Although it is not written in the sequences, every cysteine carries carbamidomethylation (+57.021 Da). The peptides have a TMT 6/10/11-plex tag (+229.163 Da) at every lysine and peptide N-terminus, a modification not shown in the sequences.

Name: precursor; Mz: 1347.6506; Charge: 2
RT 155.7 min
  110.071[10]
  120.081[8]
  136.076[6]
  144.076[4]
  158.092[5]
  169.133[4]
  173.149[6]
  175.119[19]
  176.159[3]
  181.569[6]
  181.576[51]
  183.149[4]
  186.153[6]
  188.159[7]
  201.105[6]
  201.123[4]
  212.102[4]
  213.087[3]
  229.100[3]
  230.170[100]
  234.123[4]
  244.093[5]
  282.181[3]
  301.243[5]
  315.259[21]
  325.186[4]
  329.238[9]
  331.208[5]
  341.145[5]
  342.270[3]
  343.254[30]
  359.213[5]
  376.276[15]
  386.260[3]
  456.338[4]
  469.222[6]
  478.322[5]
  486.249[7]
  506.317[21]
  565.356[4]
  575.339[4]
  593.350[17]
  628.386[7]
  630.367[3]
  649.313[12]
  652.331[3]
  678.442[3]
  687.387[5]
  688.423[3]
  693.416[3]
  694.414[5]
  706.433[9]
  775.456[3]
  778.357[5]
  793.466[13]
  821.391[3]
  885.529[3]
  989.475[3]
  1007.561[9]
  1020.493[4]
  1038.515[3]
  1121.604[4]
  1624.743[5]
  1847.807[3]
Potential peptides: {"LYSLSVDNFNEVLEEYPM(ox)MR": "tentative", "LYSLSVDNFNEVLEEYPMM(ox)R": "speculative"}
Localization is not certain.
Identified fragments, assuming the first: 175.119 = y1, 343.254 = b1, 506.317 = b2, 593.350 = b3, 706.433 = b4, 793.466 = b5, 1007.561 = b7, 1121.604 = b8, 158.092 = y1-NH3, 486.249 = y4-CH4SO, 649.313 = y5-CH4SO, 778.357 = y12-H2O++, 575.339 = b3-H2O, 688.423 = b4-H2O, 775.456 = b5-H2O, 315.259 = a1, 478.322 = a2, 565.356 = a3, 678.442 = a4, 120.081 = immonium F, 136.076 = immonium Y, 230.170 = cleaved tag

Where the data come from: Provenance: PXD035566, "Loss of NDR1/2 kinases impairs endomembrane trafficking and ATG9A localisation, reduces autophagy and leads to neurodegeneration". The analysed material came from Mus musculus. Conditions of this sample: strain: C57BL/6J background; material: hippocampus; time: postnatal day 20; extract: total proteome (phospho-enrichment flow-through), high-pH reversed-phase fraction; tmt mix: 5 control and 5 Ndr1/2 double knockout hippocampi; fraction: high-pH fraction 4. Digestion of the proteins employed trypsin. Acquisition: HCD on Orbitrap Eclipse.